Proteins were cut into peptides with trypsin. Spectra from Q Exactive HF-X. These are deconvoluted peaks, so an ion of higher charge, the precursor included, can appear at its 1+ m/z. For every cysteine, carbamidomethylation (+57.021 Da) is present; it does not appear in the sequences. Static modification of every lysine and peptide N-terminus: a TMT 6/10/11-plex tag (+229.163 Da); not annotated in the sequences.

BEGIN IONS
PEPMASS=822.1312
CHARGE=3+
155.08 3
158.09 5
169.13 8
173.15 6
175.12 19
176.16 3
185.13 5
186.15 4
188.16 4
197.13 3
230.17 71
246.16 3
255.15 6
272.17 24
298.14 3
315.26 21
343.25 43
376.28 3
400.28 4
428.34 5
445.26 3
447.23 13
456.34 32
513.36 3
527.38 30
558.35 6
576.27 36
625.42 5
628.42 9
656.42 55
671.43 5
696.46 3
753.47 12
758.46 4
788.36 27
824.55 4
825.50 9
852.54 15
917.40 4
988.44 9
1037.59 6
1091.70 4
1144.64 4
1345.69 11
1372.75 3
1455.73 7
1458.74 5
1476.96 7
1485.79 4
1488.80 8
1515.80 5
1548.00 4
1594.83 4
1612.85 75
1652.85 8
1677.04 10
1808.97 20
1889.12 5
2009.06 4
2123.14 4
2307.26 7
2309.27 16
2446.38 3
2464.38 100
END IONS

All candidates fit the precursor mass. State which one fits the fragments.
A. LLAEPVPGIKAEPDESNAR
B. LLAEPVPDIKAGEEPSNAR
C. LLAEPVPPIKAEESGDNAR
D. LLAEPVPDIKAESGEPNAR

Answer: A (LLAEPVPGIKAEPDESNAR).

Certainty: 0.99
Labelled peaks: 155.08: PG internal, 158.09: y(1)-NH3, 169.13: PV-CO internal, 175.12: y(1), 185.13: LA internal, 197.13: PV internal, 230.17: cleaved tag, 246.16: y(2), 298.14: AEP internal, 315.26: a(1), 343.25: b(1), 428.34: a(2), 447.23: y(4), 456.34: b(2), 527.38: b(3), 558.35: KAE internal, 576.27: y(5), 625.42: PGIK internal, 628.42: a(4), 656.42: b(4), 671.43: IKAE internal, 696.46: PGIKA internal, 753.47: b(5), 788.36: y(7), 824.55: a(6), 825.50: PGIKAE internal, 852.54: b(6), 917.40: y(8), 988.44: y(9), 1345.69: y(10), 1476.96: b(10), 1515.80: y(12), 1548.00: b(11), 1594.83: y(13)-H2O, 1612.85: y(13), 1677.04: b(12), 1808.97: y(15), 1889.12: b(14), 2009.06: y(17), 2464.38: p